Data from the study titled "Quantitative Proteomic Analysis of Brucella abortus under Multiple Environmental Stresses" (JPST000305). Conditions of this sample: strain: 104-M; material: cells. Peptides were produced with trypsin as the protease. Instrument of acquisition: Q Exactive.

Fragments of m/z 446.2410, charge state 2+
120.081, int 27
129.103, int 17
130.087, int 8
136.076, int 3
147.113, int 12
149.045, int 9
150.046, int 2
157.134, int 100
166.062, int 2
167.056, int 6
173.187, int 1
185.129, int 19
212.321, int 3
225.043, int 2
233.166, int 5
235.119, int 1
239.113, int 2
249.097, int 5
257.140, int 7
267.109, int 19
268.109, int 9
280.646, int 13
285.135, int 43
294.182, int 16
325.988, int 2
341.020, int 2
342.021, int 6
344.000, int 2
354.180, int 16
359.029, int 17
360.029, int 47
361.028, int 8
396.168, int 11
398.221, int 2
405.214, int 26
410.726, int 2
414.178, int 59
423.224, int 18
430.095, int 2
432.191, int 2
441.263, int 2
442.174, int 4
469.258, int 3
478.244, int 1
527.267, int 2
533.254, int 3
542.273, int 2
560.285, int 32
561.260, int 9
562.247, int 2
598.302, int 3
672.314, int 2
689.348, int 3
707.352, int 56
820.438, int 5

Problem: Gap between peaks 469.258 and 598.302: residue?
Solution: Difference 129.044, in line with glutamate (E) (residue mass 129.043).

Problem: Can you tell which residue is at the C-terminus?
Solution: K, lysine.

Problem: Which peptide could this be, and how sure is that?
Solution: AIFHEFK
Reliability: secure, 99%
Close rivals: none found

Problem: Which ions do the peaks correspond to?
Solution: [(120.081, "imm F"), (129.103, "y1-H2O"), (130.087, "y1-NH3"), (147.113, "y1"), (157.134, "a2"), (185.129, "b2"), (239.113, "int. HE-CO"), (249.097, "int. HE-H2O"), (257.140, "int. FH-CO"), (267.109, "int. HE"), (280.646, "y4(2+)"), (285.135, "int. FH"), (294.182, "y2"), (354.180, "y5(2+)"), (396.168, "int. FHE-H2O"), (398.221, "int. IFH"), (405.214, "y3-H2O"), (410.726, "y6(2+)"), (414.178, "int. FHE"), (423.224, "y3"), (441.263, "a4"), (469.258, "b4"), (527.267, "int. IFHE"), (542.273, "y4-H2O"), (560.285, "y4"), (598.302, "b5"), (689.348, "y5-H2O"), (707.352, "y5"), (820.438, "y6")]

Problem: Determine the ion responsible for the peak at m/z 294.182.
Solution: m/z 294.182, ion y2, the last 2 residues (FK), charge 1+.